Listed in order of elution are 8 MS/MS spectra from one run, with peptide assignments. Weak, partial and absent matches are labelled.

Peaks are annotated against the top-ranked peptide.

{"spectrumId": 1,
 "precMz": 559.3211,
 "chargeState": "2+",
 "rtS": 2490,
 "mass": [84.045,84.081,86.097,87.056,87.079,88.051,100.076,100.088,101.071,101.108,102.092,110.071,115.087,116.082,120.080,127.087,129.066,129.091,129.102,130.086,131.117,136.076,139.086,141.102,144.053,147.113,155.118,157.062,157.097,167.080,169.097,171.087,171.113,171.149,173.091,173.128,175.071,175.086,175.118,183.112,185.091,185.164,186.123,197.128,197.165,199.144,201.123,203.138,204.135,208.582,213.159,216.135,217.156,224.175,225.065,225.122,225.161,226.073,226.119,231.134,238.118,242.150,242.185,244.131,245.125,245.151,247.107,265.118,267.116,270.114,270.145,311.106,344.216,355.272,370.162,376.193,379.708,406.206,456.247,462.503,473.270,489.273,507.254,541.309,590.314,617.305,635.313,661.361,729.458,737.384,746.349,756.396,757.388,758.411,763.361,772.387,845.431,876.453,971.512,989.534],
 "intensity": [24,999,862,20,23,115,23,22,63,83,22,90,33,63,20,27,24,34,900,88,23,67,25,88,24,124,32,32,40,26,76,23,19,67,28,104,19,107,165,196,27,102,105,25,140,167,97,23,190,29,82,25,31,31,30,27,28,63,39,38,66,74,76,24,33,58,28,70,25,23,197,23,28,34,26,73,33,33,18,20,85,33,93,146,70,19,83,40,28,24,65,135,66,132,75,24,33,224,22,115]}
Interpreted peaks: 84.045 = Q-17 immonium, 84.081 = K-17 immonium, 86.097 = L/I immonium, 101.071 = Q immonium, 101.108 = a1, 129.102 = y1-18, 130.086 = y1-17, 147.113 = y1, 186.123 = y2-18, 204.135 = y2, 224.175 = b2-18, 225.161 = b2-17, 242.185 = b2, 245.125 = y4-18(2+), 355.272 = b3, 406.206 = y3, 507.254 = y4, 617.305 = y5-18, 635.313 = y5, 746.349 = y6-17, 763.361 = y6, 876.453 = y7, 971.512 = b8, 989.534 = y8
Candidate: KLLQQTW[+15.9949]GK
Confidence in the match: highly likely, 90%
Not ruled out: none close

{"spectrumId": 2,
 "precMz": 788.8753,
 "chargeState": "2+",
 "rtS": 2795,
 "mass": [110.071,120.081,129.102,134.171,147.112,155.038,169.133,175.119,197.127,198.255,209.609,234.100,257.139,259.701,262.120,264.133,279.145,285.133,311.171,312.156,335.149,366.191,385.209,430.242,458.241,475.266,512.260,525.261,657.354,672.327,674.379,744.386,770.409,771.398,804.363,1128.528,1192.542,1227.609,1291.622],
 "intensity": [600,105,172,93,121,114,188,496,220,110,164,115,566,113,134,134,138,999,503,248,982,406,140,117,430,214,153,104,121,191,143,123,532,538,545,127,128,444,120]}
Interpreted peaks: 110.071 = H immonium, 120.081 = F immonium, 175.119 = y1, 257.139 = a2, 285.133 = b2, 335.149 = y2, 366.191 = b3-18, 512.260 = b4, 804.363 = y6, 1192.542 = y9, 1227.609 = y10-64, 1291.622 = y10
Candidate: HFVQM[+15.9949]LPEKDC[+57.0215]R via the M+1 peak
Confidence in the match: almost certain, 99%
Not ruled out: none close

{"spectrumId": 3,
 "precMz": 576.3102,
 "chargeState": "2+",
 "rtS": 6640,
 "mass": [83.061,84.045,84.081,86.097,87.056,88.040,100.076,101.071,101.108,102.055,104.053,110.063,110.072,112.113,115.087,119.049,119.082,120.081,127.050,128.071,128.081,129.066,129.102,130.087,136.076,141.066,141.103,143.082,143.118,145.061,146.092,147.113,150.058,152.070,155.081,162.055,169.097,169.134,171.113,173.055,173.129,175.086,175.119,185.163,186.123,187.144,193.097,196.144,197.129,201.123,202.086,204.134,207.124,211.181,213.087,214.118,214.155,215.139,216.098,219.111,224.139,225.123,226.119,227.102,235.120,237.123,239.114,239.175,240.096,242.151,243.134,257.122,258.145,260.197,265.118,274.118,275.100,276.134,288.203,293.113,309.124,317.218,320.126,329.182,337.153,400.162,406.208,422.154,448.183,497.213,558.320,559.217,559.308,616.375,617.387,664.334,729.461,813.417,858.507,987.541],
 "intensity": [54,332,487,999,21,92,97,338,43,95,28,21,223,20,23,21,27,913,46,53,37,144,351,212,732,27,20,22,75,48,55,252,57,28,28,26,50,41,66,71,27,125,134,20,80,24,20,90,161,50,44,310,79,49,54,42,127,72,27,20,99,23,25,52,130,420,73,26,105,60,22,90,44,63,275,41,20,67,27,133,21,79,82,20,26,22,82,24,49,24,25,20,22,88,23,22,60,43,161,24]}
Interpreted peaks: 84.045 = E-18 immonium, 86.097 = L/I immonium, 87.056 = N immonium, 102.055 = E immonium, 136.076 = Y immonium, 175.119 = y1, 265.118 = a2, 275.100 = b2-18, 288.203 = y2, 293.113 = b2, 329.182 = int LTN, 422.154 = b3, 616.375 = y5, 729.461 = y6, 858.507 = y7, 987.541 = y8
Candidate: YEELTNLIR via the M+1 peak
Confidence in the match: more likely than not, 70%
Not ruled out: none close

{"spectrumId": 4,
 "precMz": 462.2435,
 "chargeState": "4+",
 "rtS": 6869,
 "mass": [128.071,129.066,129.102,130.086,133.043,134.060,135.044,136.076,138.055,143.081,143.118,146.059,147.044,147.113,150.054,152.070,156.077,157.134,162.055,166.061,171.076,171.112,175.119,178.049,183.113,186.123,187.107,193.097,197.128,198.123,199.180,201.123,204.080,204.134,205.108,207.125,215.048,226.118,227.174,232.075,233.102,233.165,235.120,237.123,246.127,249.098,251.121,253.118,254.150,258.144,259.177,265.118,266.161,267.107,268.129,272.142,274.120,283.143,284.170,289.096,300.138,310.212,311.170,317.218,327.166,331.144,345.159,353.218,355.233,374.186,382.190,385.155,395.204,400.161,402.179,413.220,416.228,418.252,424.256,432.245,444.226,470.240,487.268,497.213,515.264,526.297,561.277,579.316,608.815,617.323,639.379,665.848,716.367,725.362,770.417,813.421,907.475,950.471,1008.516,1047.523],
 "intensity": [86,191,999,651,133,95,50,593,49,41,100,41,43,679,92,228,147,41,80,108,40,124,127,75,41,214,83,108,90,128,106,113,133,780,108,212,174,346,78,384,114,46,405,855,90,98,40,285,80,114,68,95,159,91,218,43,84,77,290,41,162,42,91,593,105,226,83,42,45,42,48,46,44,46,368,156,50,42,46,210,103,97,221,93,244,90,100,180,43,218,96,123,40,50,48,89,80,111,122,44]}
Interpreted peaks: 129.102 = y1-18, 130.086 = y1-17, 133.043 = C(cam) immonium, 147.113 = y1, 204.080 = a2, 232.075 = b2, 266.161 = y2-18, 284.170 = y2, 327.166 = int PQT, 331.144 = int C[+57.0215]LG, 345.159 = b3, 374.186 = a4, 382.190 = int HML, 395.204 = y3-18, 402.179 = b4, 413.220 = y3, 444.226 = int C[+57.0215]LGL, 487.268 = a5, 515.264 = b5, 526.297 = y4, 561.277 = int PPQTH, 608.815 = y10-17(2+), 617.323 = y10(2+), 639.379 = y5, 665.848 = y11(2+), 770.417 = y6, 907.475 = y7, 1008.516 = y8
Candidate: AC[+57.0215]LGLPPQTHMLLEHK via the M+1 peak
Confidence in the match: almost certain, 99%
Not ruled out: none close

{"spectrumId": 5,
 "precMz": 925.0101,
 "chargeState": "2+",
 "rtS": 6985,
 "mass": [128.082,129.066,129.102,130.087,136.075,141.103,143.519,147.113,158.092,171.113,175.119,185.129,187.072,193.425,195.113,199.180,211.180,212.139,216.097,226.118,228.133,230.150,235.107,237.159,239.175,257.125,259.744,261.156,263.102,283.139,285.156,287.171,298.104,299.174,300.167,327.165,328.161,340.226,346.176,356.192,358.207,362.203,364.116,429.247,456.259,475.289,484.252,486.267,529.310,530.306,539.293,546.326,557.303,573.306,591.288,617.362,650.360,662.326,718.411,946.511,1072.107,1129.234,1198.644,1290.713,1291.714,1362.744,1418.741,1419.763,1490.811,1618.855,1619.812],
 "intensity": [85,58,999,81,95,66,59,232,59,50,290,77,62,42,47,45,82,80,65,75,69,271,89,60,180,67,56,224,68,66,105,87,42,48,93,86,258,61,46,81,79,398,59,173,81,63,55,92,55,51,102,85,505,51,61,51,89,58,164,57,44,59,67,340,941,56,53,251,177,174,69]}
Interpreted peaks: 129.102 = y1-18, 130.087 = y1-17, 147.113 = y1, 212.139 = b2-18, 226.118 = int GAP, 230.150 = b2, 257.125 = int GAAG, 261.156 = y2, 287.171 = b3, 327.165 = int GAPT, 346.176 = int PTF, 358.207 = b4, 362.203 = y3, 429.247 = b5, 475.289 = y4, 486.267 = b6, 529.310 = a7, 539.293 = b7-18, 546.326 = y5, 557.303 = b7, 573.306 = int PTFNI, 617.362 = y6, 718.411 = y7, 1290.713 = y12, 1291.714 = y12 isotope
Candidate: TKGAAGAPTFNITAAITNK via the M+2 peak
Confidence in the match: highly likely, 95%
Not ruled out: none close

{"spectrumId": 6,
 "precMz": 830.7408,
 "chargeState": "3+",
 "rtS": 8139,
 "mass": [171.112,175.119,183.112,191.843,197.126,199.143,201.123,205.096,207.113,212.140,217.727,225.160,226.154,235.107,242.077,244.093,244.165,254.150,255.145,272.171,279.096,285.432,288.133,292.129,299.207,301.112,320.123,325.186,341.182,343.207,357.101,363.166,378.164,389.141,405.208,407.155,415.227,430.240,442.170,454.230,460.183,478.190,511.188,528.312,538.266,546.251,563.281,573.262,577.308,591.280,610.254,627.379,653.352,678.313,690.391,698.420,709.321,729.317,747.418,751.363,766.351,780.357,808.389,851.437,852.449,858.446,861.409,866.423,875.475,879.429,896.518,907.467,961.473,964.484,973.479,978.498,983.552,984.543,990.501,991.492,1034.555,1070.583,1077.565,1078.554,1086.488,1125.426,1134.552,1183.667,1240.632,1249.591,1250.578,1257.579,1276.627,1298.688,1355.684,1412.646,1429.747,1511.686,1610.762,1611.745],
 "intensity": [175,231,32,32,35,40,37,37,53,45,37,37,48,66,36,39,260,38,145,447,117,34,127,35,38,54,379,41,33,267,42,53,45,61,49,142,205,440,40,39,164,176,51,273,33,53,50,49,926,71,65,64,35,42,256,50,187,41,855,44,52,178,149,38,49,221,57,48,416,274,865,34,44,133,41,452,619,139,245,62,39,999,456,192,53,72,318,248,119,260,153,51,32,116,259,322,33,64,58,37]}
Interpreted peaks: 171.112 = b2, 175.119 = y1, 199.143 = int VV, 207.113 = y4-17(2+), 235.107 = int FS, 244.093 = int DQ, 255.145 = y2-17, 272.171 = y2, 279.096 = int YD, 301.112 = int DQG, 343.207 = y3, 378.164 = int VYD, 430.240 = y4, 538.266 = b6-18, 577.308 = y5, 690.391 = y6, 747.418 = y7, 780.357 = b8, 851.437 = a9, 858.446 = y8-17, 861.409 = b9-18, 875.475 = y8, 879.429 = b9, 961.473 = b10-17, 973.479 = y9-17, 978.498 = b10, 990.501 = y9, 1077.565 = b11, 1134.552 = y11, 1240.632 = b12, 1249.591 = y12, 1412.646 = y13, 1610.762 = y15
Candidate: LGVGNDSHVVVYDGSDQGLFSAPR via the M+1 peak
Confidence in the match: almost certain, 99%
Not ruled out: none close

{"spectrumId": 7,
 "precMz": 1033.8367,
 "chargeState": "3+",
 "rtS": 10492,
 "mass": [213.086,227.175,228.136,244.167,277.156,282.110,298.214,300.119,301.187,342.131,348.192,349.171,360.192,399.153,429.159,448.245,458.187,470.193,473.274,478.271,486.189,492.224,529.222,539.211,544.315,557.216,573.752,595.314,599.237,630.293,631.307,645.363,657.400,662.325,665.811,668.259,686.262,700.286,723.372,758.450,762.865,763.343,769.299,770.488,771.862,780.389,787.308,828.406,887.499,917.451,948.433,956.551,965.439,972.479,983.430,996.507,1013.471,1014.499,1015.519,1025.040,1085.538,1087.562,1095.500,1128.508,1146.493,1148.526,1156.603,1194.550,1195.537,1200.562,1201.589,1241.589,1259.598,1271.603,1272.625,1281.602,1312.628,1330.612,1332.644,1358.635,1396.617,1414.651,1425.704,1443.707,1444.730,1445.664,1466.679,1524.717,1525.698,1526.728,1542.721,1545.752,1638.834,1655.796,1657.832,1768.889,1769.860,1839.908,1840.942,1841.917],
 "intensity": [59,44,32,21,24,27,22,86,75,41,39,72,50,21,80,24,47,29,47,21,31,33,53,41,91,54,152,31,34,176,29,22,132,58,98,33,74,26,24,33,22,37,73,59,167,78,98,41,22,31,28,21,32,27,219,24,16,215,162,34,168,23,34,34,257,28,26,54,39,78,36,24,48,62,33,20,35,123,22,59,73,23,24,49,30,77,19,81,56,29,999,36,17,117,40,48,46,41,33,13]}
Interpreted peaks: 213.086 = int PD, 227.175 = int LL, 277.156 = int YL, 282.110 = b3-18, 298.214 = int LAL, 300.119 = b3, 342.131 = int PDE, 348.192 = int YLA, 349.171 = y3, 360.192 = int PVY, 399.153 = int PDEG, 429.159 = b4, 448.245 = y4, 458.187 = a5, 473.274 = int PVYL, 486.189 = b5, 529.222 = a6, 539.211 = b6-18, 544.315 = int PVYLA, 557.216 = b6, 595.314 = y5, 657.400 = int PVYLAL, 668.259 = b7-18, 686.262 = b7, 723.372 = y6, 762.865 = y15-18(2+), 763.343 = y15-17(2+), 769.299 = b8-18, 771.862 = y15(2+), 780.389 = y7, 787.308 = b8, 828.406 = y16(2+), 917.451 = y8, 983.430 = b10, 1014.499 = y9, 1085.538 = y10, 1146.493 = b11, 1156.603 = y22(2+), 1200.562 = y11, 1271.603 = y12, 1330.612 = b13, 1358.635 = y13, 1425.704 = b14-18, 1443.707 = b14, 1445.664 = y14, 1524.717 = y15-18, 1525.698 = y15-17, 1542.721 = y15, 1655.796 = y16, 1768.889 = y17, 1839.908 = y18
Candidate: SPDEGAETPVYLALLPSSADAPHGQFVSDK via the M+1 peak
Confidence in the match: highly likely, 90%
Not ruled out: PSDEGAETPVYLALLPSSADAPHGQFVSDK via the M+1 peak [less likely, 10%]

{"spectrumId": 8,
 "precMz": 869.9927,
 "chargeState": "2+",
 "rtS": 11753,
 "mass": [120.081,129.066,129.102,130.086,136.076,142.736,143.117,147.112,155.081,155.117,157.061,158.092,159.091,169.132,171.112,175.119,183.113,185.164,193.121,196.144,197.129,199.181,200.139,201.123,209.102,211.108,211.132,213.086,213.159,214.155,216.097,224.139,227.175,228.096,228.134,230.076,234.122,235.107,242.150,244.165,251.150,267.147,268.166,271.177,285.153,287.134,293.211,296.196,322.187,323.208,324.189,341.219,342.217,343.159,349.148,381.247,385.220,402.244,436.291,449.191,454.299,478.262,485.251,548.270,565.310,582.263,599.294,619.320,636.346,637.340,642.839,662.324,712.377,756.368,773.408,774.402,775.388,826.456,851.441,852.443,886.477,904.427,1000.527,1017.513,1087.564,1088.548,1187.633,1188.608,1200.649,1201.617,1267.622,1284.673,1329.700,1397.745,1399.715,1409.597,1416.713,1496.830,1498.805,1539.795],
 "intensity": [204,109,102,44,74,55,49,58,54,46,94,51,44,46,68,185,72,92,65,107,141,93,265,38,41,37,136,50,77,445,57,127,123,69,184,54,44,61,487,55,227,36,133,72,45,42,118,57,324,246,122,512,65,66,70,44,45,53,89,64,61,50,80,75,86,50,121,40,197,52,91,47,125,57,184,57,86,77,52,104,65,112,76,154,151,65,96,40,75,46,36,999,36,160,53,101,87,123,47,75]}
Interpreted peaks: 158.092 = y1-17, 175.119 = y1, 214.155 = a2, 224.139 = b2-18, 242.150 = b2, 268.166 = int LPG, 323.208 = b3-18, 324.189 = b3-17, 341.219 = b3, 381.247 = int LPGI, 436.291 = b4-18, 449.191 = y3, 454.299 = b4, 548.270 = y4, 642.839 = y11(2+), 775.388 = y6, 904.427 = y7, 1017.513 = y8, 1187.633 = y10, 1284.673 = y11, 1397.745 = y12, 1496.830 = y13
Candidate: QIVLPGILEQVVNC[+57.0215]R via the M+1 peak
Confidence in the match: almost certain, 99%
Not ruled out: none close

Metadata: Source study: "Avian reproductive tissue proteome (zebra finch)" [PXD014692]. The material is from Taeniopygia guttata. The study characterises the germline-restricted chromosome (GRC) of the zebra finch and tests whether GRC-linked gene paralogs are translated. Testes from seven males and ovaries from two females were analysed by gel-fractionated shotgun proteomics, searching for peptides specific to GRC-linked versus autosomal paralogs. The sample: run type: fraction series; extract: RIPA buffer protein extract, SDS-PAGE in-gel tryptic digest. Digested with trypsin. Instrument: Q Exactive, HCD.